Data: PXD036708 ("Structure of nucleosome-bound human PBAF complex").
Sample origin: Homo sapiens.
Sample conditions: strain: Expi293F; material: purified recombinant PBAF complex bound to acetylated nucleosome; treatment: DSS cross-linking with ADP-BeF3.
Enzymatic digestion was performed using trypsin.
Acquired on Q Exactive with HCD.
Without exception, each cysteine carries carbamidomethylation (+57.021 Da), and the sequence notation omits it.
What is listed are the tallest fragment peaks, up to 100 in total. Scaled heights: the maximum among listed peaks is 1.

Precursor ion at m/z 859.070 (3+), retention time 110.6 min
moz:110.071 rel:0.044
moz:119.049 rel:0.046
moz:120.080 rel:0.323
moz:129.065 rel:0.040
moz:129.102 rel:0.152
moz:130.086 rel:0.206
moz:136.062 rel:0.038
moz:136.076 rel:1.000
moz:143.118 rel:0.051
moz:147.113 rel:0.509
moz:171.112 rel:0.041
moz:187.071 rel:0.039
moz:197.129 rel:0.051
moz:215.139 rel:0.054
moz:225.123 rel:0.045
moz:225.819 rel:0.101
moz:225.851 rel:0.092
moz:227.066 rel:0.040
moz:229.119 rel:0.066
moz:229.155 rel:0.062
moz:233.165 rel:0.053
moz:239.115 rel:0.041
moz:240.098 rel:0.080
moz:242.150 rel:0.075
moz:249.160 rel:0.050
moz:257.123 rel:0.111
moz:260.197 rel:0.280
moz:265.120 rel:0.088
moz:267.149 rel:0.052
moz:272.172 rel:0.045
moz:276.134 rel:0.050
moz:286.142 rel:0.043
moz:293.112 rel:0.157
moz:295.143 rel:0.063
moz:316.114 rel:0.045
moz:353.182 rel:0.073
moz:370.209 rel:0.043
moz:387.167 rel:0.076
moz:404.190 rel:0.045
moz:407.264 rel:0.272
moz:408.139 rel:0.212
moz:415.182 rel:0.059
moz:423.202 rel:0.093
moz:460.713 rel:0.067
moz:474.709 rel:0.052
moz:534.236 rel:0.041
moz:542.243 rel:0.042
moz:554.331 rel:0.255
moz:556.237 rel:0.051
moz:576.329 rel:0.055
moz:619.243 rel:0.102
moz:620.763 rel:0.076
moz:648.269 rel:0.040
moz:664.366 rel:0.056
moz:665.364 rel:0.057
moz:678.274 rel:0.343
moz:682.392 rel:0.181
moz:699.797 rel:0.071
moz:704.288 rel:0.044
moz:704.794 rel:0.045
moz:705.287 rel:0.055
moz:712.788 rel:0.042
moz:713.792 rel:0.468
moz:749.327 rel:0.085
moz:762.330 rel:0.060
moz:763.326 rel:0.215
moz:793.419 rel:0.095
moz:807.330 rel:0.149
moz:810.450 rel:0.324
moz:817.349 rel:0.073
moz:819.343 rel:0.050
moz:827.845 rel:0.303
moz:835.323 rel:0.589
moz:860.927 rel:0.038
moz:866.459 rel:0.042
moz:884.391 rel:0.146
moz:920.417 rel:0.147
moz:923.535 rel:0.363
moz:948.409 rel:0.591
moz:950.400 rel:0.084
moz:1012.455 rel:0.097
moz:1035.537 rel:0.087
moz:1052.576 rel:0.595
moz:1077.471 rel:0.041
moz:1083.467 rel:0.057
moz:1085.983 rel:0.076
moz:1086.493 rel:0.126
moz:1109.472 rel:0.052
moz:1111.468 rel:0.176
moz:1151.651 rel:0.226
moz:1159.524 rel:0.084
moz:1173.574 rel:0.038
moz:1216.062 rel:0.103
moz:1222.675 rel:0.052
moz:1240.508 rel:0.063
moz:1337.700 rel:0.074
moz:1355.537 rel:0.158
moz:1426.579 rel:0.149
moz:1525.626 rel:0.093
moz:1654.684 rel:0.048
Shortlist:
1. M[Oxidation]N[Ammonia-loss]RTDSEIYEDAVELQQFFIK (0.65)
2. other (0.35)
Fragment matches: 120.080 (imm F), 129.102 (y1-H2O), 130.086 (y1-NH3), 136.076 (imm Y), 147.113 (y1), 260.197 (y2), 286.142 (internal DAV), 316.114 (internal EDA), 370.209 (internal LQQ), 404.190 (internal QQF), 407.264 (y3), 408.139 (internal YED), 415.182 (internal EDAV), 423.202 (internal QFF), 554.331 (y4), 576.329 (y9++), 665.364 (y5-NH3), 682.392 (y5), 712.788 (b12++), 762.330 (b13++), 793.419 (y6-NH3), 810.450 (y6), 923.535 (y7), 1035.537 (y8-NH3), 1052.576 (y8), 1109.472 (b9), 1151.651 (y9), 1222.675 (y10), 1337.700 (y11)